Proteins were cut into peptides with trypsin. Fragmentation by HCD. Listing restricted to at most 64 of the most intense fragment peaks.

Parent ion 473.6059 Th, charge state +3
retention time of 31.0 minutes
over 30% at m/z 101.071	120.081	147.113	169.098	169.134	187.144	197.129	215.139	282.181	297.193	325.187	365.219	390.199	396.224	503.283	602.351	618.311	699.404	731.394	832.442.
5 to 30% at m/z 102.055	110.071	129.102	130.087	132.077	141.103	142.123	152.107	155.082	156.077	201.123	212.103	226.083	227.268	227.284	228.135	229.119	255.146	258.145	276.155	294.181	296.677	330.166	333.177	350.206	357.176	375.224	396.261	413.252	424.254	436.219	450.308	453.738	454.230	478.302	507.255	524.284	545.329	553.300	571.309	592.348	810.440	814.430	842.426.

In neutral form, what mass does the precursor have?
In daltons, 1417.796, from (m/z − 1.00728) × 3.

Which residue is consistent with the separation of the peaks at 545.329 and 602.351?
Taking the difference yields 57.022, in agreement with glycine (G), residue mass 57.021.

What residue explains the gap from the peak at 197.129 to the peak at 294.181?
Difference 97.052, in line with proline (P) (residue mass 97.053).

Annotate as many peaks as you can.
y7 at 699.404, a2 at 169.134, b4 at 365.219, b2 at 197.129, immonium Q at 101.071, internal PGGI at 325.187, internal PAL at 282.181, y6 at 602.351, y1 at 147.113, internal PALN at 396.224, y1-H2O at 129.102, y2 at 276.155, b5 at 478.302, y7²⁺ at 350.206, y2-H2O at 258.145, y3 at 375.224, internal GGI at 228.135, internal PGG at 212.103, y1-NH3 at 130.087, internal PGGIV at 424.254, a5 at 450.308, y5 at 545.329, y8-NH3 at 810.440, internal PGGIVE at 553.300, b3 at 294.181, internal PALNQ at 524.284, immonium E at 102.055, b6 at 592.348

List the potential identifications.
PVPALNQPGGIVEK 0.99

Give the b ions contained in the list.
b2, b3, b4, b5 and b6.

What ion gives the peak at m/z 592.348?
m/z 592.348 is b6: the first 6 residues (PVPALN), charge 1+.

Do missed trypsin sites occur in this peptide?
None were missed.